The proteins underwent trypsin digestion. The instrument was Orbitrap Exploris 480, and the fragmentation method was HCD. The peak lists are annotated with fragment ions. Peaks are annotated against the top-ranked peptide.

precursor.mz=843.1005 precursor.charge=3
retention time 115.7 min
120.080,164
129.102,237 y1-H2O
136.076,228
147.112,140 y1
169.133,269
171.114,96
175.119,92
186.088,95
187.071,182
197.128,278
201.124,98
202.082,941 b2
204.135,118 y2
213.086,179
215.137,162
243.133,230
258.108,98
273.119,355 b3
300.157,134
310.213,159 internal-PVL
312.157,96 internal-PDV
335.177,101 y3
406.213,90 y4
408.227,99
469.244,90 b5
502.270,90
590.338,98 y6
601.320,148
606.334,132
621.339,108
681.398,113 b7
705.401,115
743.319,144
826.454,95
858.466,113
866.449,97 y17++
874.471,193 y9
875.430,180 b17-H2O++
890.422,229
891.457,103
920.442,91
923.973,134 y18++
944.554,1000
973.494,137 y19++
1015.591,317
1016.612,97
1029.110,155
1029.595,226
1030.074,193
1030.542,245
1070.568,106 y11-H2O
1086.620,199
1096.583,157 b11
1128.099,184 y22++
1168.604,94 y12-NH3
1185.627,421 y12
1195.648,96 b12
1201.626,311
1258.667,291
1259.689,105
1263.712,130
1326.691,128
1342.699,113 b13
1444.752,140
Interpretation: SNAPVLVDGKDVM(+15.99)PDVNAVLAAMGK
Est. probability: 0.75
Other candidates: SNAPVLVDGKDVMPDVNAVLAAM(+15.99)GK, 0.25
Precursor neutral mass: 2526.280 Da
Apparently also in the isolation window: LEGEGDAAPLLNVFGGK, 2+, precursor 843.94. Ions: 300.157 b3 | 408.227 y4 | 621.339 y6 | 1444.752 y15